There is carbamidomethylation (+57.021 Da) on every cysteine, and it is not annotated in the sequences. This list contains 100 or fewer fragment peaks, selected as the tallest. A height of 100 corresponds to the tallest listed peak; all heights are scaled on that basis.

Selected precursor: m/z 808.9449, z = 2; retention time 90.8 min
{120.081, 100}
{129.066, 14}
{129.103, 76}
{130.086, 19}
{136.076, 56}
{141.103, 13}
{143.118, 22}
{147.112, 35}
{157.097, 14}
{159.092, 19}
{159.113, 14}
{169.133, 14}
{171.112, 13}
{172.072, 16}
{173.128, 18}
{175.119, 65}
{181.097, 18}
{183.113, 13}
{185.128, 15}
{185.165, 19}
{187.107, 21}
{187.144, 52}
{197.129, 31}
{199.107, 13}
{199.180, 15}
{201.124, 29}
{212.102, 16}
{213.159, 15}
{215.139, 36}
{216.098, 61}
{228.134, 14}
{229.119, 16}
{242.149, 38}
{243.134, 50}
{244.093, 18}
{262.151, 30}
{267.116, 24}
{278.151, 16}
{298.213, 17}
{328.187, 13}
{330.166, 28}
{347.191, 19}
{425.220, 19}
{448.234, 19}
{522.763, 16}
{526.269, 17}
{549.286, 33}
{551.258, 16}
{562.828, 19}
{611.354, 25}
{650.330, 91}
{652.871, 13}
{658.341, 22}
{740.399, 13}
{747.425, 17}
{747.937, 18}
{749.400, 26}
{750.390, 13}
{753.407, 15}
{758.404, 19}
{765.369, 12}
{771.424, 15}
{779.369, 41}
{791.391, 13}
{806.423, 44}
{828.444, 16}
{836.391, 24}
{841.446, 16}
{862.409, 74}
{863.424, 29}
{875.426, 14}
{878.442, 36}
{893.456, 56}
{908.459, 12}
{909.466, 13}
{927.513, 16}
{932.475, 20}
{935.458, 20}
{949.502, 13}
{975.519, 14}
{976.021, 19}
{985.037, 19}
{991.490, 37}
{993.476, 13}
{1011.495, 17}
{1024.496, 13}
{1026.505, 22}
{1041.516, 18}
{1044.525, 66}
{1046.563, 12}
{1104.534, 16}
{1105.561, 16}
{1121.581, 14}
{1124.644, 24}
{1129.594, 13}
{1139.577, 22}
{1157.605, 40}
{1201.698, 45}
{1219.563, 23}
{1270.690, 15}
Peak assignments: 347.191 [y3+]; 330.166 [b3+]; 658.341 [b6+]; 771.424 [b7+]; 828.444 [b8+]; 1044.525 [b10+]; 522.763 [b10++]; 1157.605 [b11+]; 1270.690 [b12+]; 242.149 [y2-H2O+]; 243.134 [y2-NH3+]; 1026.505 [b10-H2O+]
What it could be: {"ESLKAELGTDLLSQL": "90%"}
Observed mass: 1615.875 Da
Peptide ends: one end was not made by the enzyme

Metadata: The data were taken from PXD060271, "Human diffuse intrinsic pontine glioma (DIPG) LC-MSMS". The origin of the sample is Homo sapiens. Conditions of this sample: material: cells; extract: anti-Flag immunoprecipitation. Peptides were produced with trypsin as the protease. These are HCD spectra acquired on Q Exactive HF.